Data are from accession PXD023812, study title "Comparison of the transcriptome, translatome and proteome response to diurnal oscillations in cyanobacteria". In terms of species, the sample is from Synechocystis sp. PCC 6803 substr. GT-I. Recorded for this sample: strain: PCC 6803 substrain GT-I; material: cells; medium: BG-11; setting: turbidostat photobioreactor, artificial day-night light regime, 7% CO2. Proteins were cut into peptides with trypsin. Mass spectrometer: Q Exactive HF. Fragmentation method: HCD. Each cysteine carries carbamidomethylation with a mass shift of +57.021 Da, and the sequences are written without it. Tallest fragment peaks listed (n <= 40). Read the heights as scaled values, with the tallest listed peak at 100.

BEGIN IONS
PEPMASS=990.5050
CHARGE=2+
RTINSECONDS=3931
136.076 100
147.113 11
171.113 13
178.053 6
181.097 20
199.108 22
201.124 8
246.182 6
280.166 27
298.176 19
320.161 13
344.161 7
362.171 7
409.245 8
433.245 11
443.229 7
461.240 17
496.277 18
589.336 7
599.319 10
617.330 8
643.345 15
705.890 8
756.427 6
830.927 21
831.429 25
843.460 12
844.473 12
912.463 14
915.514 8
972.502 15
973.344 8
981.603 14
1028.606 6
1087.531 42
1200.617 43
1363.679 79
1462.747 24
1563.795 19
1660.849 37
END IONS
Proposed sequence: GVYPTVYLDESLFSYVK
Assignment confidence: almost certain
Alternative assignments: none
Calculated mass: 1978.9928 Da | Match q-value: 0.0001 | Organism: Synechocystis sp. | Order taken from the database: G1-V2
Peaks accounted for:
* 136.08 = imm Y
* 147.11 = y1
* 171.11 = internal PT-CO
* 181.10 = internal PT-H2O
* 199.11 = internal PT
* 201.12 = internal TV
* 246.18 = y2
* 280.17 = internal PTV-H2O
* 298.18 = internal PTV
* 320.16 = b3
* 344.16 = internal YPT-H2O
* 362.17 = internal YPT
* 409.25 = y3
* 461.24 = internal VYPT
* 496.28 = y4
* 589.34 = a6
* 599.32 = b6-H2O
* 617.33 = b6
* 643.35 = y5
* 756.43 = y6
* 830.93 = y14++
* 831.43 = y14++ M+1
* 843.46 = y7
* 912.46 = y15++
* 972.50 = y8
* 1087.53 = y9
* 1200.62 = y10
* 1363.68 = y11
* 1462.75 = y12
* 1563.80 = y13
* 1660.85 = y14